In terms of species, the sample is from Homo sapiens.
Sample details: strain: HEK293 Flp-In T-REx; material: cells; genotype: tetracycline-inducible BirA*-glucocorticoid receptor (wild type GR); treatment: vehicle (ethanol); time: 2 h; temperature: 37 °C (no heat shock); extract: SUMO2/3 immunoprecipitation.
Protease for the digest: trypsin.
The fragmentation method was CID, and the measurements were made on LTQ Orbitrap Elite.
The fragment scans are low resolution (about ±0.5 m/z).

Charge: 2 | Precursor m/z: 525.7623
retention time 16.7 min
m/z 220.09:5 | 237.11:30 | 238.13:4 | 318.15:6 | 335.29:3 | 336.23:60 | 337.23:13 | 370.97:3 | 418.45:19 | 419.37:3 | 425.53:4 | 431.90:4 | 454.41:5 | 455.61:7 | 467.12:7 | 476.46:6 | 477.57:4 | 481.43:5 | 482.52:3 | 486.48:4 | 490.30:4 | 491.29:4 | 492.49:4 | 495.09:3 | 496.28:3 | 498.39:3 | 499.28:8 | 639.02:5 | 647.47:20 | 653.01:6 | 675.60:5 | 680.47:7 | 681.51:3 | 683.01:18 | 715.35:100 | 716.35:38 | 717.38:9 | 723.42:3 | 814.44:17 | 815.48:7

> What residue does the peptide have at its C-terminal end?
It is arginine (R).

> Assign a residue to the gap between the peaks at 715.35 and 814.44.
The peaks are 99.09 apart, matching valine (V) with residue mass 99.07.

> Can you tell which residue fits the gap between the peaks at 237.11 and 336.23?
They sit 99.12 apart, and that matches valine (V) (residue mass 99.07).

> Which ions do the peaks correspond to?
335.29: y2, 715.35: y6, 814.44: y7, 237.11: b2, 336.23: b3, 490.30: b5, 815.48: y7 M+1

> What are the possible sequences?
VHVPGPEC(cam)R
How sure: secure

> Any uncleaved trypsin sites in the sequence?
Zero.

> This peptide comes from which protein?
BEN domain-containing protein 3 (BEND3, Q5T5X7), residues 660 to 668.